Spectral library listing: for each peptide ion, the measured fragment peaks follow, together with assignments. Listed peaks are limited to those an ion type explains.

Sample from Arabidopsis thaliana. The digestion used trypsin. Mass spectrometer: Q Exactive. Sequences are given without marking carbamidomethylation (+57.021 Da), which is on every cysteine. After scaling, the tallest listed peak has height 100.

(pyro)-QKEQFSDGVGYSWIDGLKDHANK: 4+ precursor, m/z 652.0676
120.082: 61 = imm F | 129.103: 65 = y1-H2O
130.087: 15 = y1-NH3 | 136.077: 100 = imm Y
147.113: 27 = y1 | 159.093: 97 = imm W
240.136: 21 = b2 | 261.158: 26 = y2
469.253: 29 = y4 | 497.237: 19 = b4
555.801: 19 = y10²⁺ | 644.307: 23 = b5
648.845: 30 = y11²⁺ | 683.346: 18 = y12-H2O²⁺
692.359: 63 = y12²⁺ | 712.384: 20 = y6
773.889: 19 = y13²⁺ | 774.393: 23 = y13²⁺+i
802.401: 59 = y14²⁺ | 802.907: 65 = y14²⁺+i
846.359: 15 = b7 | 882.487: 37 = y8
997.512: 58 = y9 | 1110.598: 23 = y10
Posterior probability: 99%

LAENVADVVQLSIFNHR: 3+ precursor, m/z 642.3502
120.082: 54 = imm F | 157.134: 51 = a2
173.129: 9 = internal-LS-CO | 175.120: 39 = y1
185.129: 46 = b2 | 186.124: 15 = internal-NV-CO
201.088: 8 = internal-AE | 201.124: 18 = internal-LS
214.119: 11 = internal-NV | 226.083: 9 = internal-EN-H2O
228.135: 12 = internal-VQ | 244.094: 18 = internal-EN
286.141: 28 = internal-VAD | 312.179: 9 = y2
315.131: 10 = internal-AEN | 325.153: 13 = internal-ENV-H2O
343.163: 9 = internal-ENV | 385.208: 11 = internal-VADV
400.184: 9 = internal-NVAD | 414.198: 10 = internal-AENV
426.222: 14 = y3 | 499.264: 16 = y8-NH3²⁺
573.292: 40 = y4 | 686.379: 26 = y5
699.884: 14 = y12²⁺ | 773.420: 100 = y6
886.504: 73 = y7 | 997.518: 12 = y8-NH3
1014.554: 64 = y8 | 1113.620: 43 = y9
1212.676: 8 = y10 | 1327.724: 16 = y11
1398.753: 14 = y12
Posterior probability: 99%

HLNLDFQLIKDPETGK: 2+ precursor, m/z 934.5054
129.103: 8 = y1-H2O | 147.114: 3 = y1
204.136: 6 = y2 | 223.157: 37 = a2
227.104: 5 = internal-PE | 228.135: 4 = internal-LN
251.152: 51 = b2 | 305.184: 27 = y3
328.152: 5 = internal-PET | 347.184: 19 = b3-H2O
365.195: 10 = b3 | 385.175: 3 = internal-PETG
434.226: 3 = y4 | 450.285: 4 = a4
478.280: 10 = b4 | 504.248: 4 = internal-LDFQ
513.270: 9 = y5-H2O | 531.281: 100 = y5
575.298: 3 = b5-H2O | 593.308: 22 = b5
628.299: 4 = y6-H2O | 646.308: 18 = y6
669.371: 3 = b11²⁺ | 712.382: 3 = a6
740.377: 8 = b6 | 774.404: 21 = y7
809.433: 4 = y14²⁺ | 865.974: 4 = y15²⁺
868.437: 15 = b7 | 887.489: 12 = y8
925.501: 7 = precursor-H2O²⁺ | 925.999: 12 = precursor-NH3²⁺
953.528: 4 = a8 | 964.502: 4 = b8-NH3
981.521: 21 = b8 | 1000.573: 10 = y9
1077.583: 3 = b9-NH3 | 1094.606: 20 = b9
1128.633: 4 = y10 | 1222.703: 4 = b10
1275.703: 12 = y11 | 1319.719: 10 = b11-H2O
1337.729: 29 = b11 | 1390.733: 8 = y12
1503.814: 6 = y13 | 1563.827: 3 = b13
1600.837: 4 = y14-NH3 | 1617.859: 19 = y14
Posterior probability: 99%

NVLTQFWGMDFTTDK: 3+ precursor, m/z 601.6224
120.082: 62 = imm F | 129.103: 12 = y1-H2O
130.087: 7 = y1-NH3 | 147.114: 15 = y1
159.093: 100 = imm W | 161.076: 3 = internal-GM-CO
185.093: 7 = internal-TT-H2O | 186.125: 69 = a2
189.071: 3 = internal-GM | 197.130: 7 = internal-LT-H2O
203.104: 46 = internal-TT | 214.120: 32 = b2
215.140: 7 = internal-LT | 230.114: 11 = internal-TQ
262.141: 11 = y2 | 304.097: 9 = internal-GMD
306.160: 3 = y5²⁺ | 325.189: 11 = internal-LTQ-H2O
327.207: 13 = b3 | 334.155: 3 = internal-FW
343.199: 9 = internal-LTQ | 363.188: 18 = y3
377.184: 6 = internal-TQF | 410.241: 7 = b4-H2O
428.255: 4 = b4 | 464.239: 20 = y4
538.301: 3 = b5-H2O | 556.310: 3 = b5
611.308: 26 = y5 | 686.360: 3 = b6-NH3
703.379: 8 = b6 | 726.334: 29 = y6
857.384: 14 = y7 | 914.396: 61 = y8
1100.477: 15 = y9 | 1247.536: 4 = y10
Posterior probability: 99%

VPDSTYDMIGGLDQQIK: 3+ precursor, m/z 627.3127
129.103: 33 = y1-H2O | 130.087: 24 = y1-NH3
136.077: 28 = imm Y | 147.114: 31 = y1
197.130: 10 = b2 | 228.136: 11 = internal-IGG
260.198: 8 = y2 | 372.152: 10 = internal-DQQ
499.293: 10 = y4-NH3 | 516.321: 16 = y4
631.347: 42 = y5 | 679.261: 22 = internal-PDSTYD
744.429: 10 = y6 | 778.327: 64 = b7
801.454: 21 = y7 | 841.454: 32 = y8-NH3
858.474: 100 = y8 | 909.368: 26 = b8
954.540: 33 = y9-NH3 | 971.565: 8 = y9
Posterior probability: 99%